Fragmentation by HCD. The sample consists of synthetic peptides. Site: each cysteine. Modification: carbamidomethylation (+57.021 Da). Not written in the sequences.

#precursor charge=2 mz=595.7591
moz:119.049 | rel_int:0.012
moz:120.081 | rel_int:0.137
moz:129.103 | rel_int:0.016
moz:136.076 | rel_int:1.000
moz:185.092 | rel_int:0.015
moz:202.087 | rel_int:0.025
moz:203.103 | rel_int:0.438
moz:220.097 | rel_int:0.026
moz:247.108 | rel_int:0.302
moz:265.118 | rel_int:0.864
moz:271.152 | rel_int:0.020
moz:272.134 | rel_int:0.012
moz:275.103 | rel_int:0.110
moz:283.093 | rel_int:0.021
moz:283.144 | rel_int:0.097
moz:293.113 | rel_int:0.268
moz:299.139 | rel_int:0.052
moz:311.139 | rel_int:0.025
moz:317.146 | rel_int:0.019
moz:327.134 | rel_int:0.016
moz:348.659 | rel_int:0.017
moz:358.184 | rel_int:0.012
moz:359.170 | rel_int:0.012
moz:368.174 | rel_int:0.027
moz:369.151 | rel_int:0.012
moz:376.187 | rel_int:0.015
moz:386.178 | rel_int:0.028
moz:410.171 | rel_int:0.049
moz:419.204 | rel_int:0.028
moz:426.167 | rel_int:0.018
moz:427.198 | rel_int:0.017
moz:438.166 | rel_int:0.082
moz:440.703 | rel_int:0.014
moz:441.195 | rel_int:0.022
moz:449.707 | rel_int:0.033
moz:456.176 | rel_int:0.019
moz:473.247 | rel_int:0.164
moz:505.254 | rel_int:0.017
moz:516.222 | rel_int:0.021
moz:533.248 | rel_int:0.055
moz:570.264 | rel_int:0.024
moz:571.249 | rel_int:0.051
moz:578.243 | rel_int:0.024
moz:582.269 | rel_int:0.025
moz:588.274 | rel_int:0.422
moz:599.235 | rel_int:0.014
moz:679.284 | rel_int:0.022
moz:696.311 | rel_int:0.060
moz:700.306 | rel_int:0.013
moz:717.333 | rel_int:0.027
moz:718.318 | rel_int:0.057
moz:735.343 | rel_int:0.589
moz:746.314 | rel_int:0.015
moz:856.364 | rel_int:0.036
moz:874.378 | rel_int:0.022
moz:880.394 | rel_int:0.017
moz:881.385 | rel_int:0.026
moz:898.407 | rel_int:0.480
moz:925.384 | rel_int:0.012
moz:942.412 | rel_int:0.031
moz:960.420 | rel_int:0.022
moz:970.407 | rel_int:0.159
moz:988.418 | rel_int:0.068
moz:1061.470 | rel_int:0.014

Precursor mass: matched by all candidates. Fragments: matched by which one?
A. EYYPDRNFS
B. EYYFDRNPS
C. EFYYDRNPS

Option B. Per candidate, the matched b and y ions number 7 for A, 13 for B and 7 for C.

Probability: 0.99
Peak annotations:
- 203.103: y2
- 317.146: y3
- 473.247: y4
- 588.274: y5
- 735.343: y6
- 368.174: y6 2+
- 898.407: y7
- 449.707: y7 2+
- 1061.470: y8
- 293.113: b2
- 456.176: b3
- 874.378: b6
- 988.418: b7
- 185.092: y2-H2O
- 299.139: y3-H2O
- 570.264: y5-H2O
- 571.249: y5-NH3
- 717.333: y6-H2O
- 718.318: y6-NH3
- 359.170: y6-H2O 2+
- 880.394: y7-H2O
- 881.385: y7-NH3
- 440.703: y7-H2O 2+
- 441.195: y7-NH3 2+
- 275.103: b2-H2O
- 438.166: b3-H2O
- 856.364: b6-H2O
- 970.407: b7-H2O
- 265.118: a2
- 960.420: a7
- 271.152: int. RN
- 272.134: int. DR
- 283.144: int. YF-CO
- 311.139: int. YF
- 327.134: int. YY
- 386.178: int. DRN
- 419.204: int. FDR
- 426.167: int. YFD
- 533.248: int. FDRN
- 582.269: int. YFDR
- 120.081: imm F
- 136.076: imm Y